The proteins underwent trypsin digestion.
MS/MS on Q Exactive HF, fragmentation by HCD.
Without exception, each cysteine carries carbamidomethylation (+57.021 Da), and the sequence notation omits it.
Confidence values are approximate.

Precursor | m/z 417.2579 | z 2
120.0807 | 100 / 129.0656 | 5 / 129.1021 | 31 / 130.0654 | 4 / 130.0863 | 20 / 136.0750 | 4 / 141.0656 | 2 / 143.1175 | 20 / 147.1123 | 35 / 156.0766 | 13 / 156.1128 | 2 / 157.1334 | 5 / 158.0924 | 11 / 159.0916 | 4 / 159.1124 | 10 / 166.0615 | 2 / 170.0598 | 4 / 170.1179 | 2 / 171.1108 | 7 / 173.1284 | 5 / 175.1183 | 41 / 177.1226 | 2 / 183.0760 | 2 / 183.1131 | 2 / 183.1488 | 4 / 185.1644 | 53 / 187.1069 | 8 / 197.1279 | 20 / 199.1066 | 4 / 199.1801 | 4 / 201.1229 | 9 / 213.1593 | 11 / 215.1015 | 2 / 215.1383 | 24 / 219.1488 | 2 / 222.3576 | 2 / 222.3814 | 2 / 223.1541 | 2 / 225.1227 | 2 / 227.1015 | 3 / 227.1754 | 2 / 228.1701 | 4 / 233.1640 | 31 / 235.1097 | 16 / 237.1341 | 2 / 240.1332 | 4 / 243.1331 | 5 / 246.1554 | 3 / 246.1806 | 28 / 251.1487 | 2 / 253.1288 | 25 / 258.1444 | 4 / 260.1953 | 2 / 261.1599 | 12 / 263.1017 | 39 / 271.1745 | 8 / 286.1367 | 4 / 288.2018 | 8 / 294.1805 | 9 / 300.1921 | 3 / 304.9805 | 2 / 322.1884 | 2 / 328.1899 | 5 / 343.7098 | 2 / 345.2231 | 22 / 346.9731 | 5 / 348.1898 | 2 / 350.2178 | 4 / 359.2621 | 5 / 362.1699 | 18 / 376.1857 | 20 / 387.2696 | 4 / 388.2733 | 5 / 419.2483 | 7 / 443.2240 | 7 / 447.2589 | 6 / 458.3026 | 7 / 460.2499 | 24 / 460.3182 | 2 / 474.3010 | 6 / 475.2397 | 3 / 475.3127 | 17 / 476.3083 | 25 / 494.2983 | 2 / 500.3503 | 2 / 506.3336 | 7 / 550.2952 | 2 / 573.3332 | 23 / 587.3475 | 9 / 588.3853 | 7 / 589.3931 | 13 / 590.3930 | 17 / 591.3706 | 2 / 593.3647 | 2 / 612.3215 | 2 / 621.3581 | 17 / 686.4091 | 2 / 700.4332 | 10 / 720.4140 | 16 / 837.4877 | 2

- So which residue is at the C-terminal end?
  K, that is, lysine.

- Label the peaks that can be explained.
  y(1) +K at 147.1123, y(2) +V at 246.1806, y(3) +I at 359.2621, y(4) +F at 506.3336, y(5) +D at 621.3581, b(2) +LV at 213.1593, b(3) +D at 328.1899, y(1)-H2O at 129.1021, y(1)-NH3 at 130.0863, y(2)-H2O at 228.1701, a(2) at 185.1644, a(3) at 300.1921, internal VDF at 362.1699, internal DFI at 376.1857, Imm-F at 120.0807

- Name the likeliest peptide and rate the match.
  LVDFIVK
Match probability: 90%

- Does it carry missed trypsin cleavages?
  No, none.

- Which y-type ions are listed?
  y1, y2, y3, y4 and y5.

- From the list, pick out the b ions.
  b2 and b3.